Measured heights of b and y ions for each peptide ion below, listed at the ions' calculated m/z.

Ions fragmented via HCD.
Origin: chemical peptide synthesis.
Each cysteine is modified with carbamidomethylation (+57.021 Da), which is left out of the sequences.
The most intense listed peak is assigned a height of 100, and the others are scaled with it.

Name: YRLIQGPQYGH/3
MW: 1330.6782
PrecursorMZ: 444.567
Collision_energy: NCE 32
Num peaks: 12
156.077 100 y1
213.098 18 y2
301.140 11 y5²⁺
320.172 13 b2
376.162 18 y3
433.256 20 b3
504.220 4 y4
546.340 26 b4
601.273 8 y5
658.294 8 y6
674.398 6 b5
731.420 11 b6

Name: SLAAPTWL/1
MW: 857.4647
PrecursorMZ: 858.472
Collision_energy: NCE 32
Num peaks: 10
201.123 22 b2
272.160 60 b3
318.181 67 y2
343.198 16 b4
419.229 11 y3
440.250 2 b5
516.282 100 y4
541.298 5 b6
587.319 16 y5
727.377 2 b7

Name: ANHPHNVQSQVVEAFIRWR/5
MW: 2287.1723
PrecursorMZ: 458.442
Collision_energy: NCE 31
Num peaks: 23
175.119 15 y1
186.087 3 b2
315.695 1 y4²⁺
323.146 13 b3
336.154 16 b6²⁺
361.198 7 y2
385.688 19 b7²⁺
389.230 5 y5²⁺
424.748 41 y6²⁺
449.718 34 b8²⁺
489.269 95 y7²⁺
493.234 24 b9²⁺
538.804 100 y8²⁺
557.258 17 b5
588.338 35 y9²⁺
606.797 2 b11²⁺
652.367 1 y10²⁺
671.301 8 b6
770.369 15 b7
777.452 1 y5
848.489 2 y6
898.428 6 b8
985.460 1 b9

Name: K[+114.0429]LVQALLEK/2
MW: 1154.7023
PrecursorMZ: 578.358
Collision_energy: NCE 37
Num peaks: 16
147.113 38 y1
276.155 32 y2
292.182 1 b4²⁺
327.700 1 b5²⁺
356.229 18 b2
389.239 44 y3
455.298 29 b3
502.324 23 y4
573.361 37 y5
583.356 5 b4
654.393 25 b5
701.419 34 y6
767.477 17 b6
800.488 100 y7
880.561 4 b7
913.572 32 y8

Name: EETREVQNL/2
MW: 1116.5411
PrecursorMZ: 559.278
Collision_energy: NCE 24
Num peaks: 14
132.102 13 y1
246.145 69 y2
259.092 10 b2
374.203 19 y3
436.709 15 b7²⁺
473.272 2 y4
493.731 38 b8²⁺
516.241 4 b4
645.284 6 b5
744.352 39 b6
758.416 4 y6
859.463 16 y7
872.411 100 b7
986.454 22 b8

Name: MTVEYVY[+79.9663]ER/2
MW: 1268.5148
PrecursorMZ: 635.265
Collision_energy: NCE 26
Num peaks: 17
175.119 6 y1
233.095 36 b2
304.162 4 y2
332.164 8 b3
405.165 7 y5²⁺
461.206 16 b4
469.686 3 y6²⁺
519.221 12 y7²⁺
547.191 33 y3
569.744 5 y8²⁺
624.270 4 b5
646.260 51 y4
723.338 1 b6
809.323 100 y5
938.366 70 y6
1037.434 63 y7
1138.482 17 y8

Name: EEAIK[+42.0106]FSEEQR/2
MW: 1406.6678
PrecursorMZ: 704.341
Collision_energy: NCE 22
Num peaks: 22
175.119 8 y1
259.092 11 b2
303.178 8 y2
330.130 25 b3
432.220 11 y3
443.214 16 b4
483.238 16 y7²⁺
539.780 18 y8²⁺
561.263 12 y4
575.299 28 y9²⁺
613.319 22 b5
639.820 2 y10²⁺
648.295 59 y5
760.388 10 b6
795.363 100 y6
847.420 3 b7
965.469 75 y7
976.462 2 b8
1078.553 15 y8
1105.505 2 b9
1149.590 12 y9
1233.563 2 b10

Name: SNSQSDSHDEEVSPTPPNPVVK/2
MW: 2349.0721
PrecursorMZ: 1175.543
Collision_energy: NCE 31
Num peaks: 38
147.113 4 y1
202.082 5 b2
246.181 12 y2
289.114 2 b3
345.250 1 y3
442.302 46 y4
504.205 1 b5
556.345 4 y5
619.232 2 b6
653.398 13 y6
701.771 2 b13²⁺
750.451 100 y7
822.915 3 y15²⁺
843.323 11 b8
851.499 4 y8
866.431 5 y16²⁺
923.945 2 y17²⁺
948.551 23 y9
954.896 2 b18²⁺
958.350 16 b9
967.461 5 y18²⁺
1003.422 4 b19²⁺
1035.583 35 y10
1075.006 4 y20²⁺
1087.392 13 b10
1102.491 2 b21²⁺
1134.652 9 y11
1216.435 23 b11
1263.694 6 y12
1315.503 32 b12
1392.737 7 y13
1402.535 22 b13
1507.764 11 y14
1600.636 22 b15
1644.823 3 y15
1731.855 5 y16
1846.882 3 y17
1908.784 5 b18